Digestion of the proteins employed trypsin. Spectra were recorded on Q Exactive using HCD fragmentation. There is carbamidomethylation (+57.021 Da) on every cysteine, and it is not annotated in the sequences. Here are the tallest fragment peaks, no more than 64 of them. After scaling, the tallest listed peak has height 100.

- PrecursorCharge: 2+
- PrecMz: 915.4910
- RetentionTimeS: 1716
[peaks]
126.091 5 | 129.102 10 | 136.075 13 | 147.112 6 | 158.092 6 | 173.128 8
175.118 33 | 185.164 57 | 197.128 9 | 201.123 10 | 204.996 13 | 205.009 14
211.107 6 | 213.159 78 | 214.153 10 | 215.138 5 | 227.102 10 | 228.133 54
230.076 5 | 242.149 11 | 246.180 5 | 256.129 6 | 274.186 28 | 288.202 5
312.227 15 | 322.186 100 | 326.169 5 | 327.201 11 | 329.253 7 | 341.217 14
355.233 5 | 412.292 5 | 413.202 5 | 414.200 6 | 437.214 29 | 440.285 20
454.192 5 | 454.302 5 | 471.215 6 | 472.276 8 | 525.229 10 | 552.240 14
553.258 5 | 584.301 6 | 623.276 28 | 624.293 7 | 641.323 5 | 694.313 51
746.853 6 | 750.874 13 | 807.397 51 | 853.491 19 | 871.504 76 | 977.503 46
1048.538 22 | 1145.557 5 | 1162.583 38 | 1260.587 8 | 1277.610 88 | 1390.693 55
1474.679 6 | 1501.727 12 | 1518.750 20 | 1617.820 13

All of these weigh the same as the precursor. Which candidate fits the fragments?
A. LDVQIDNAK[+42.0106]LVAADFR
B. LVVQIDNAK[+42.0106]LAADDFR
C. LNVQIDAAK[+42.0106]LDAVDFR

Answer: B
Matched b and y ions: 3 for A, 17 for B and 5 for C.

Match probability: 90%
Fragment assignments:
y(1)	175.12
y(2)	322.19
y(3)	437.21
y(4)	552.24
y(5)	623.28
y(6)	694.31
y(7)	807.40
y(8)	977.50
y(9)	1048.54
y(10)	1162.58
y(11)	1277.61
y(12)	1390.69
y(13)	1518.75
y(14)	1617.82
b(2)	213.16
b(3)	312.23
b(4)	440.29
y(1)-NH3	158.09
y(10)-NH3	1145.56
y(11)-NH3	1260.59
y(13)-NH3	1501.73
y(13)-H2O²⁺	750.87
a(2)	185.16
a(4)	412.29
internal QI-CO	214.15
internal VQ	228.13
internal DN	230.08
internal QI	242.15
internal VVQ	327.20
internal VQI	341.22
internal AK[+42.0106]L	355.23
internal IDNA	414.20
internal QIDN	471.22
K(ac)-NH3 immonium	126.09